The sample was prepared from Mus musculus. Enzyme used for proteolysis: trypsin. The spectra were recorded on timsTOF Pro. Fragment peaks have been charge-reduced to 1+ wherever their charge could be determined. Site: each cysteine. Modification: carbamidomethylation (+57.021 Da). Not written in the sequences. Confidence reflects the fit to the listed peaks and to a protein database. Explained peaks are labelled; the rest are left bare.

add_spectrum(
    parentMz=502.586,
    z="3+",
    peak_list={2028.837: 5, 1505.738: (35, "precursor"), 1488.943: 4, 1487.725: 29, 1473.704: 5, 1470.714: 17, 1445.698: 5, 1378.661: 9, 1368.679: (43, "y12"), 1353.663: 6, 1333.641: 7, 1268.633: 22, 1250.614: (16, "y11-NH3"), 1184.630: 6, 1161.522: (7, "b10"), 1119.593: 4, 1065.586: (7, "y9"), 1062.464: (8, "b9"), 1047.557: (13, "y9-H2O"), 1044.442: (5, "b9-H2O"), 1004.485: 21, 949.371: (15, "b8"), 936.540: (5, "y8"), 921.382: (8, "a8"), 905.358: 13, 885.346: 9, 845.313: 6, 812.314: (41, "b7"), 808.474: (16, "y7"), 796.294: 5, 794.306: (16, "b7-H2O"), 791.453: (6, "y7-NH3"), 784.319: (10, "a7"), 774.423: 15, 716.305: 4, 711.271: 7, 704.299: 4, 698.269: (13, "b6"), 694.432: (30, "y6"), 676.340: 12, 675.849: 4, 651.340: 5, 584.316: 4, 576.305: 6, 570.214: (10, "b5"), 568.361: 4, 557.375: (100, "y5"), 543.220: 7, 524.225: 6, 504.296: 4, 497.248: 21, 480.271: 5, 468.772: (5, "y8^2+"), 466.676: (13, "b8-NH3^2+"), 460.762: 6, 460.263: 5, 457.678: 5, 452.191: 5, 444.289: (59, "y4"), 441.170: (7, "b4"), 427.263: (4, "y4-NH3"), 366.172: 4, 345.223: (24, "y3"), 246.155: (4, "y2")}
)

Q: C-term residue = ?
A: Arginine, written R.

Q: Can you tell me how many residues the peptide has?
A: 13 residues in total.

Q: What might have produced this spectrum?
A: HTSDEQNHLVVAR (confidence 99%)